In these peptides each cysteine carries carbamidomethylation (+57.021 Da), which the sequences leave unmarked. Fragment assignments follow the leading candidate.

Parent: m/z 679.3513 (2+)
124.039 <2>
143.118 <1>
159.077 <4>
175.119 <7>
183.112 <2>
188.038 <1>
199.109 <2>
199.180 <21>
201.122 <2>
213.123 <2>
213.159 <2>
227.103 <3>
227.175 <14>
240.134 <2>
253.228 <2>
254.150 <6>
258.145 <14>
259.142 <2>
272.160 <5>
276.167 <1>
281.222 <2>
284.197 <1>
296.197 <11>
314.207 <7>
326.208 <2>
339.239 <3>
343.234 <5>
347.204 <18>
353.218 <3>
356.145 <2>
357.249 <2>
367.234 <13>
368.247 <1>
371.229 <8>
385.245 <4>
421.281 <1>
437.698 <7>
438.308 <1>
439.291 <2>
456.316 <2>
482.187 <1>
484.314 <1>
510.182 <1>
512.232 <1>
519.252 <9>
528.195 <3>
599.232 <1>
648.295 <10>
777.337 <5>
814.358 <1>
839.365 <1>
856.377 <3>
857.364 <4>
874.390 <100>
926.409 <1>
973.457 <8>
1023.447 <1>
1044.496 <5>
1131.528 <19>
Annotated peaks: 175.119 y1 | 276.167 y2 | 347.204 y3 | 519.252 y5 | 648.295 y6 | 777.337 y7 | 874.390 y8 | 437.698 y8++ | 973.457 y9 | 1044.496 y10 | 1131.528 y11 | 227.175 b2 | 314.207 b3 | 385.245 b4 | 484.314 b5 | 259.142 y2-NH3 | 856.377 y8-H2O | 857.364 y8-NH3 | 296.197 b3-H2O | 367.234 b4-H2O | 199.180 a2 | 357.249 a4 | 456.316 a5 | 159.077 int SA | 183.112 int LS-H2O | 199.109 int PE-CO | 201.122 int LS | 227.103 int PE | 240.134 int SAV-H2O | 254.150 int LSA-H2O | 258.145 int SAV | 272.160 int LSA | 356.145 int PEE | 371.229 int LSAV | 528.195 int PEEGD | 599.232 int PEEGDA
Best candidate: LLSAVPEEGDATR
Match confidence: 99%
Modified residues: none
Formula: C57H96N16O22
Intensity explained: 89%

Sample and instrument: Recorded for this sample: run type: standard. The data were collected using HCD fragmentation. These are synthetic peptides, not a digest.